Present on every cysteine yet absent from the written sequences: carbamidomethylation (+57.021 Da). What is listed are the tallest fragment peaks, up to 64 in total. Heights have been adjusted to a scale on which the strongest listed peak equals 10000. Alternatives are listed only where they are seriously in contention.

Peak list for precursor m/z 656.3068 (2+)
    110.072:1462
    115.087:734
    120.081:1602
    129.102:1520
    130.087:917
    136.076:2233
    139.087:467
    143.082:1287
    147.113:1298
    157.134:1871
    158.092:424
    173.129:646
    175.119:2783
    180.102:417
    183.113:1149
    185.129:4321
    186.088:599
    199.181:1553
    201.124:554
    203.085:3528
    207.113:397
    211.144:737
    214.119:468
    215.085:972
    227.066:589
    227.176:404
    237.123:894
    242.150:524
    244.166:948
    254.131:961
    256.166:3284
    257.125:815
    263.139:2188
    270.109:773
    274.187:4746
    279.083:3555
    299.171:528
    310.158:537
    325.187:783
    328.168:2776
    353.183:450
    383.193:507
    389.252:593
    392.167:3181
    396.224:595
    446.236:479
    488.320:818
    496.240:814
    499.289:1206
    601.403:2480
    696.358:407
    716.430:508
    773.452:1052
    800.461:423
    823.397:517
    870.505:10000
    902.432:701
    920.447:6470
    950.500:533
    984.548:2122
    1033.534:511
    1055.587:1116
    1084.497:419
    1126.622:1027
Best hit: M[Oxidation]MIPTFEGDVR
Confidence in the match: 60%
Next best: MM[Oxidation]IPTFEGDVR [40%]
Neutral mass: 1310.599 Da
Explained peaks under the best match: 120.081: immonium F; 158.092: y1-NH3; 175.119: y1; 215.085: b2-CH4SO; 274.187: y2; 279.083: b2; 328.168: b3-CH4SO; 392.167: b3; 446.236: y4; 823.397: y7; 902.432: y8-H2O; 920.447: y8; 1033.534: y9

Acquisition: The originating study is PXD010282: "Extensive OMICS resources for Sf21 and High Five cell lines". Species in the dataset: Spodoptera frugiperda and Trichoplusia ni. Recorded for this sample: strain: Sf21; material: cells; extract: tryptic peptides, high pH reversed-phase prefractionated; method: MaxQuant Andromeda peak list, HCD FTMS. Enzyme used for proteolysis: trypsin. Peaks come from MaxQuant's processed lists, in which most multiply charged fragments are given as 1+.